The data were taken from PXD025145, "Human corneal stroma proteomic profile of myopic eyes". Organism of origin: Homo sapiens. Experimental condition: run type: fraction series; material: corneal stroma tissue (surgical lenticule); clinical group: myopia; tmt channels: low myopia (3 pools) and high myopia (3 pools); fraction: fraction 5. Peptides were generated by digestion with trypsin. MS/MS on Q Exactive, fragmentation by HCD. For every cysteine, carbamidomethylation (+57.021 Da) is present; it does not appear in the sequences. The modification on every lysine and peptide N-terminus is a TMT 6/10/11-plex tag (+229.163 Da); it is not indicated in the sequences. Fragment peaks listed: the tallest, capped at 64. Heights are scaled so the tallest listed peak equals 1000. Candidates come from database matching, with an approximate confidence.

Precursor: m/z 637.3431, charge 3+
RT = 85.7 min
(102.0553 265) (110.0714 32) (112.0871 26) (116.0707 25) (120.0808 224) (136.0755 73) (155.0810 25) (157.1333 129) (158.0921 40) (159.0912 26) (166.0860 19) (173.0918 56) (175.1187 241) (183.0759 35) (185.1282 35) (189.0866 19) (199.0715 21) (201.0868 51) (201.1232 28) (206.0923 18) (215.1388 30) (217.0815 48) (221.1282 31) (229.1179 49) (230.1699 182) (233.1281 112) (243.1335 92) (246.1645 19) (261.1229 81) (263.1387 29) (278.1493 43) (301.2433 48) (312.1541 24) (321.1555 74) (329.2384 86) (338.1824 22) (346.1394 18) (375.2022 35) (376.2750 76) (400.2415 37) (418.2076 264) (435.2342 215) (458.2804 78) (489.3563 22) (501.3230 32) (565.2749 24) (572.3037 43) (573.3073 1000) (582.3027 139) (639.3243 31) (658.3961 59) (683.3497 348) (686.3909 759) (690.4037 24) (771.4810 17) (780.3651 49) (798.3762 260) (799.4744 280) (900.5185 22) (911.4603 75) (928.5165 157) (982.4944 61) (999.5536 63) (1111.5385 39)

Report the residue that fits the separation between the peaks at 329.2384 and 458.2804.
The gap is 129.0420, which matches glutamate (E), residue mass 129.0426.

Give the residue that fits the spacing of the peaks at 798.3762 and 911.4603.
Subtraction gives 113.0841, which matches the residue mass of leucine or isoleucine (L/I) (113.0841).

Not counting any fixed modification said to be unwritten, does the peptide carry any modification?
Yes: deamidation on N9.

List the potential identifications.
#1 VEDIIEAIN(+0.98)TFPYR: 99%

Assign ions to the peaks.
mz,ion
175.1187,y1
338.1824,y2
435.2342,y3
582.3027,y4
683.3497,y5
798.3762,y6
911.4603,y7
982.4944,y8
1111.5385,y9
329.2384,b1
458.2804,b2
573.3073,b3
686.3909,b4
799.4744,b5
928.5165,b6
999.5536,b7
158.0921,y1-NH3
321.1555,y2-NH3
418.2076,y3-NH3
565.2749,y4-NH3
780.3651,y6-H2O
301.2433,a1
658.3961,a4
771.4810,a5
900.5185,a6
157.1333,int. AI-CO
173.0918,int. EA-CO
183.0759,int. EA-H2O
185.1282,int. AI
189.0866,int. N(+0.98)T-CO
199.0715,int. N(+0.98)T-H2O
201.0868,int. EA
201.1232,int. DI-CO
215.1388,int. IE-CO
217.0815,int. N(+0.98)T
229.1179,int. DI
233.1281,int. PY-CO
243.1335,int. IE
261.1229,int. PY
102.0553,imm(E)
112.0871,imm(R-NH3)
120.0808,imm(F)
136.0755,imm(Y)
230.1699,intact tag

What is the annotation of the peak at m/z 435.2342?
m/z 435.2342, ion y3, the last 3 residues (PYR), charge 1+.